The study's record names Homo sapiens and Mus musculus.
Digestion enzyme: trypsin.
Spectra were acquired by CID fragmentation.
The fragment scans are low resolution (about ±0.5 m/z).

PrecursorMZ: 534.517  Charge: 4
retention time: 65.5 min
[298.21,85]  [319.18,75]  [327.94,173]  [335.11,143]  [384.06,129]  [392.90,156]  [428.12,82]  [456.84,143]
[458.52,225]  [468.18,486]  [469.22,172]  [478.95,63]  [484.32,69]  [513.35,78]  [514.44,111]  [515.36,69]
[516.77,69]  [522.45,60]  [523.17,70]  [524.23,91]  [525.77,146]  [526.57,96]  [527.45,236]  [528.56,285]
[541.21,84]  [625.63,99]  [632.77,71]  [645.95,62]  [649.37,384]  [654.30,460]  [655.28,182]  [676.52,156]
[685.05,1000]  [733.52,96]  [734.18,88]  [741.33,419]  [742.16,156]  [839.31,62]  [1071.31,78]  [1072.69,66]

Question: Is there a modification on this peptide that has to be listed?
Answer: Yes, it has a TMT 6/10/11-plex tag on the N-terminus.

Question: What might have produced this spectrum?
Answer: (+229.16)-SSHQDATDPEALWGVHR - 0.99

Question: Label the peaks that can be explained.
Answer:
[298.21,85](n/a)  [319.18,75](n/a)  [327.94,173](y_5++)  [335.11,143](b_4++)  [384.06,129](n/a)  [392.90,156](b_5++)  [428.12,82](n/a)  [456.84,143](n/a)
[458.52,225](n/a)  [468.18,486](y_4)  [469.22,172](y_4 M+1)  [478.95,63](b_7++)  [484.32,69](y_8++)  [513.35,78](a_3)  [514.44,111](n/a)  [515.36,69](n/a)
[516.77,69](n/a)  [522.45,60](n/a)  [523.17,70](b_3-H2O)  [524.23,91](n/a)  [525.77,146](n/a)  [526.57,96](n/a)  [527.45,236](b_8-H2O++)  [528.56,285](n/a)
[541.21,84](b_3)  [625.63,99](n/a)  [632.77,71](n/a)  [645.95,62](n/a)  [649.37,384](b_10++)  [654.30,460](y_5)  [655.28,182](y_5 M+1)  [676.52,156](y_12++)
[685.05,1000](b_11++)  [733.52,96](n/a)  [734.18,88](y_13++)  [741.33,419](b_12++)  [742.16,156](n/a)  [839.31,62](n/a)  [1071.31,78](b_8)  [1072.69,66](n/a)

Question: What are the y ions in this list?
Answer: y4, y5, y8, y12 and y13.

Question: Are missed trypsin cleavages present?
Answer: There are none.